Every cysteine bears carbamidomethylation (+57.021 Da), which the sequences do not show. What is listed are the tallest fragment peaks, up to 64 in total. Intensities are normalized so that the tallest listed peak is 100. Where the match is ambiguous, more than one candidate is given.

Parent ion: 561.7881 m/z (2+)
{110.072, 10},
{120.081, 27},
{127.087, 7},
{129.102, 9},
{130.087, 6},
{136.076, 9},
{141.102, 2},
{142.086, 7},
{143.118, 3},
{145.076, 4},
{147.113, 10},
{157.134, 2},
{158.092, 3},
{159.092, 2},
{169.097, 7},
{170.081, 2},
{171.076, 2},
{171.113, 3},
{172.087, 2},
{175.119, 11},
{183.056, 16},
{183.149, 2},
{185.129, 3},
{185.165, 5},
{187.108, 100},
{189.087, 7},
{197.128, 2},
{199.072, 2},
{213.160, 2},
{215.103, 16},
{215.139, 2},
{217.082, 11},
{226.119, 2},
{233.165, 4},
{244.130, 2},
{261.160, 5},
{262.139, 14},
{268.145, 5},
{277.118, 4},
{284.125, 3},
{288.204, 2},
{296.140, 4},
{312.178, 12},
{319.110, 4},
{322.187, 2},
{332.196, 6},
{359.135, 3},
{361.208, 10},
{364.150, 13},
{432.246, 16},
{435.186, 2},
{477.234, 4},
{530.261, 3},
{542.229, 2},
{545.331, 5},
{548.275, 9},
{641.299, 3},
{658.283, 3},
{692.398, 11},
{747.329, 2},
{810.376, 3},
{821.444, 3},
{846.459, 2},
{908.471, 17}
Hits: {"DVSEFIAVDK": "near certain"}
Modifications: none; Chemical formula: C50H79N11O18; Calculated monoisotopic mass: 1121.5605 Da; Error: +1.1 ppm; Intensity explained: 66%; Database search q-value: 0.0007; Precursor neutral mass: 1121.562 Da
Fragment ions:
- 120.081: imm(F)
- 129.102: y1-18
- 130.087: y1-17
- 143.118: int(AV-28)
- 147.113: y1
- 157.134: int(IA-28)
- 171.113: int(AV)
- 185.129: int(IA)
- 187.108: a2
- 189.087: int(SE-28)
- 199.072: int(SE-18)
- 215.103: b2
- 217.082: int(SE)
- 233.165: int(FI-28)
- 244.130: y2-18
- 261.160: int(FI)
- 262.139: y2
- 277.118: int(EF)
- 284.125: b3-18
- 332.196: int(FIA)
- 361.208: y3
- 364.150: int(SEF)
- 432.246: y4
- 477.234: int(SEFI)
- 545.331: y5
- 692.398: y6
- 821.444: y7
- 908.471: y8

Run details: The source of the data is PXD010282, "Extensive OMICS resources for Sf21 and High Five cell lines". The study covers Spodoptera frugiperda and Trichoplusia ni. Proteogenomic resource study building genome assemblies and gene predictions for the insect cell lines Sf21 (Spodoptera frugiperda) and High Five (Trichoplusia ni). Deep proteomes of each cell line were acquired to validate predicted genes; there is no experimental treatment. Conditions of this sample: strain: Sf21; material: cells; extract: tryptic peptides, high pH reversed-phase prefractionated; method: MaxQuant Andromeda peak list, HCD FTMS. Proteolysis was carried out with trypsin. Charge deconvolution was applied to those fragments whose charge was readable.